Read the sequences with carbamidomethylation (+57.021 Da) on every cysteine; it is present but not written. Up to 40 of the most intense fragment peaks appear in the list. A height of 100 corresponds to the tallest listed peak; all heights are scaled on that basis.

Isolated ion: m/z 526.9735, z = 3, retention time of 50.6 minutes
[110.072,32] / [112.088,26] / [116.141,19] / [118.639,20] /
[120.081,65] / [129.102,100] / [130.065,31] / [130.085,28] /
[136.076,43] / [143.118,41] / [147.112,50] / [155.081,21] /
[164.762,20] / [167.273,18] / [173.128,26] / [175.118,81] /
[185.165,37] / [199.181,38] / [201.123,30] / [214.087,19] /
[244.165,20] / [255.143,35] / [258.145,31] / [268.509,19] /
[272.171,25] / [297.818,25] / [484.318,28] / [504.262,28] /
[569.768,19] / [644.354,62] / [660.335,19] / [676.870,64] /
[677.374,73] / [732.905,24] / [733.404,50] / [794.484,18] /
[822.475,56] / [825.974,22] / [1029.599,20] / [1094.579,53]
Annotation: 175.12 [y1 +R], 272.17 [y2 +P], 484.32 [y4 +VI], 644.35 [y5 +C], 676.87 [y11^2], 733.40 [y12^2 +L], 822.48 [b7], 255.14 [y2-NH3], 199.18 [a2], 794.48 [a7], 677.37 [y11^2 13C]
Match: LLVRPNEICVIPR (90%)
Modifications: only the fixed ones; Theoretical neutral mass: 1577.9076 Da; Precursor error: -5.6 ppm; Share of listed intensity explained: 37%; Cleavages seen: 7 of 12; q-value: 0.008; Protein match: homogentisate 1,2-dioxygenase (ASPBRDRAFT_114442, A0A1L9V129); Species: Aspergillus brasiliensis; Residues the ladder does not order: V3-E7, V10-I11

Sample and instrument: Sample organism: Aspergillus brasiliensis CBS 101740. Conditions of this sample: strain: CBS 101740; material: conidia; treatment: untreated control; dose: 0 J/cm2. The proteins underwent trypsin digestion. Which instrument? Q Exactive HF.